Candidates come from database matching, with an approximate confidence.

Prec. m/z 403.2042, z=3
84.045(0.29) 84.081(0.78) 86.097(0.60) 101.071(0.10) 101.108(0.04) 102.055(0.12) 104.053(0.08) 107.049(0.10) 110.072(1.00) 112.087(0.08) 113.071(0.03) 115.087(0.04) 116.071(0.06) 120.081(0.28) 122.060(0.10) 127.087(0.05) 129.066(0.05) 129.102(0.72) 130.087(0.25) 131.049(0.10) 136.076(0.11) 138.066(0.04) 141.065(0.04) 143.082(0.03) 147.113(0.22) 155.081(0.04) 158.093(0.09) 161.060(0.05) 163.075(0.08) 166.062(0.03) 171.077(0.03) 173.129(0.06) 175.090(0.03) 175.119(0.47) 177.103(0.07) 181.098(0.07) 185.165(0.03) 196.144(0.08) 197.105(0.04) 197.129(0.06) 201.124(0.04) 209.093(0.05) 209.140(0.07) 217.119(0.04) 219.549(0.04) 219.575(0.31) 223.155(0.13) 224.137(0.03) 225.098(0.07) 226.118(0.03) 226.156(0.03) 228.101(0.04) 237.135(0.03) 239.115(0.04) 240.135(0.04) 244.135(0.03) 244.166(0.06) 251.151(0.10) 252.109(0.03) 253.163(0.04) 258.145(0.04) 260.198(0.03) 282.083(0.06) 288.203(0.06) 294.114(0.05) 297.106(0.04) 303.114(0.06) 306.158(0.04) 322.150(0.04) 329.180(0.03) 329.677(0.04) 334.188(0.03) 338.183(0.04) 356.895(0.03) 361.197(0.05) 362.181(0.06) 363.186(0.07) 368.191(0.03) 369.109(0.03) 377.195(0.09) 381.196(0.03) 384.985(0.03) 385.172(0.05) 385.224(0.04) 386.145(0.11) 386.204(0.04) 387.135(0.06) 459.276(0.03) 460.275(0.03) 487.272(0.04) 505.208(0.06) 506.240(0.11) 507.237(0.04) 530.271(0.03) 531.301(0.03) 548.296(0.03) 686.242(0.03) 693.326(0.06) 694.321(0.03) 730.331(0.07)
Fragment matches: [(175.119, "y1"), (306.158, "y2"), (377.195, "y3"), (506.240, "y4"), (322.150, "y5^2+"), (730.331, "y6"), (158.093, "y1-NH3"), (224.137, "b2-H2O"), (361.197, "b3-H2O"), (362.181, "b3-NH3"), (101.071, "a1"), (84.045, "imm(E-H2O)"), (86.097, "imm(L/I)"), (102.055, "imm(E)"), (104.053, "imm(M)"), (110.072, "imm(H)"), (112.087, "imm(R-NH3)")]
Best match: QLHVSHEAMR (confident, 99%)
Chemical formula: C50H82N18O15S; Theoretical neutral mass: 1206.5928 Da; Explained intensity: 34%; Bonds covered: 6 of 9; Taxon: Saccharomyces cerevisiae; Order not shown by the fragments: Q1-V4

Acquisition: Taxon: Saccharomyces cerevisiae. Conditions of this sample: strain: BY4741; material: anti-HA immunoprecipitate of cell lysate; genotype: rub1 deletion expressing HA-tagged P. falciparum NEDD8; treatment: anti-HA immunoprecipitation; medium: YPD; extract: in-gel tryptic digest. Peptides were produced with trypsin as the protease. Peptides were fragmented with HCD and the spectra were recorded on Q Exactive HF.